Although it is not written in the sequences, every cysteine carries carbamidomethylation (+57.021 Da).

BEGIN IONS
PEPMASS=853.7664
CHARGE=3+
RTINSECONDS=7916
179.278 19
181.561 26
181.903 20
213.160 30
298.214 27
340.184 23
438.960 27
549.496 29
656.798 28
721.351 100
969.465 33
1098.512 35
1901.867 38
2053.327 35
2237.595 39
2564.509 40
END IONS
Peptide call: VILAEFDYTAQPLETFPFDQSK
Chance of being right: 60%
Peak labels: b(2) (213.160) | int. ILA (298.214) | int. PLE (340.184) | y(6) (721.351) | y(8) (969.465) | y(9) (1098.512)

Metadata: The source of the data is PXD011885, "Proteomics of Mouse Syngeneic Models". The sample under study is from Mus musculus. The sample: strain: RENCA; tumor type: renal cancer; extract: membrane-enriched fraction. The sample was digested using trypsin. Fragmentation by HCD; spectra measured on Q Exactive.